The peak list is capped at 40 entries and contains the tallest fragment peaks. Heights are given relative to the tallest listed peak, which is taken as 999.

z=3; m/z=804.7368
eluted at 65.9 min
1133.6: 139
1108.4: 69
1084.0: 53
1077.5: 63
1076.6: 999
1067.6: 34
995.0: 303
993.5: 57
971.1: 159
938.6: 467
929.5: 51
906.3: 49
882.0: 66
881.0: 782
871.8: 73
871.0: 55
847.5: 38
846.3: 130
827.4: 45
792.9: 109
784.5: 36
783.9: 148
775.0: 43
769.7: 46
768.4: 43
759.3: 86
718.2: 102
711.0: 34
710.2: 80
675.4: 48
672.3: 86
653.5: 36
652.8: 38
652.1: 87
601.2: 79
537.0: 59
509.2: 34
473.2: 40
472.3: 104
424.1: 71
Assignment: LFYLDPDAQKLDFSSAEPEVK
ID confidence: 90%
Calculated mass: 2411.1897 Da | Precursor error: -0.5 ppm | Share of listed intensity explained: 87% | Bonds covered: 14 of 20 | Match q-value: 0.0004 | Species: Homo sapiens | Precursor neutral mass: 2411.189 Da | Order taken from the database: L1-F2, P6-Q9, K10-L11, P18-E19
Labelled peaks:
1133.6: 139 b20^2
1108.4: 69 y10
1084.0: 53 b19^2
1077.5: 63 none
1076.6: 999 y19^2
1067.6: 34 none
995.0: 303 y18^2
993.5: 57 y9
971.1: 159 b17^2
938.6: 467 y17^2
929.5: 51 none
906.3: 49 b16^2
882.0: 66 none
881.0: 782 y16^2
871.8: 73 none
871.0: 55 b15^2
847.5: 38 y8 isotope
846.3: 130 y8
827.4: 45 b14^2
792.9: 109 none
784.5: 36 none
783.9: 148 b13^2
775.0: 43 none
769.7: 46 none
768.4: 43 none
759.3: 86 y7
718.2: 102 y19^3
711.0: 34 none
710.2: 80 b12^2
675.4: 48 y12^2
672.3: 86 y6
653.5: 36 none
652.8: 38 b11^2
652.1: 87 b5
601.2: 79 y5
537.0: 59 b4
509.2: 34 a4
473.2: 40 y4 isotope
472.3: 104 y4
424.1: 71 b3

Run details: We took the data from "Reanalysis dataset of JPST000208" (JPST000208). The sample was sourced from Homo sapiens. Sample details: material: cultured cells; health: colorectal cancer; mixed cell lines: SW480 (non-metastatic) and SW620 (metastatic). The protease used was trypsin. Analysis was carried out on LTQ Orbitrap Velos. Fragment tolerance: 0.5 m/z.